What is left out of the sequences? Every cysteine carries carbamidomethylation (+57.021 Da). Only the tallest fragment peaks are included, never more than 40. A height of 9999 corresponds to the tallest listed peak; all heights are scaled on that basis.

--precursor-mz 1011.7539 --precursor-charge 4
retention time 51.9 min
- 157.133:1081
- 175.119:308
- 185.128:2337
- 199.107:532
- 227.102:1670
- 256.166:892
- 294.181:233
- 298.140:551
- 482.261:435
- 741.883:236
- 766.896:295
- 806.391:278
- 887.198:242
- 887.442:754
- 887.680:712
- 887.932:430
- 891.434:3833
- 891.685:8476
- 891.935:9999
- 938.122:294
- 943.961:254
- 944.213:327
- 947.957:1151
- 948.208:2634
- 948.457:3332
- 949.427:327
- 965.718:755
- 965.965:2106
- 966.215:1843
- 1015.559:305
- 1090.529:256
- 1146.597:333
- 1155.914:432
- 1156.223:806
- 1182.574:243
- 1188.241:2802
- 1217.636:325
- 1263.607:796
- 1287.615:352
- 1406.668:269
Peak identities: 1188.241: y32+++, 185.128: b2, 965.965: y35++++ isotope, 966.215: y35++++ 2nd isotope, 157.133: a2, 256.166: b3, 1263.607: y34+++, 965.718: y35++++, 298.140: internal APE, 482.261: b5, 1155.914: y31+++, 1146.597: y10, 1217.636: y11, 175.119: y1, 1015.559: y9, 938.122: y25+++, 1406.668: y25++, 1090.529: y29+++, 1182.574: y21-NH3++, 741.883: y13++, 294.181: internal PPV
Candidate: ALAPEPPVSQELPCSSEGSRENLLHQAMQNSGIVLER (prob. 0.90)
Modifications: only the fixed ones
Molecular formula: C170H279N51O59S2
Error: +0.6 ppm
Share of listed intensity explained: 32%
Cleavages seen: 11 of 36
Protein's organism: Homo sapiens
Measured neutral mass: 4042.986 Da

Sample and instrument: The origin of the sample is Homo sapiens. Conditions of this sample: strain: HEK293T; medium: DMEM with 10% fetal calf serum and 2 mM glutamine; method: Q Exactive, HCD, label-free. Cleavage enzyme: trypsin. The spectra were recorded with HCD fragmentation.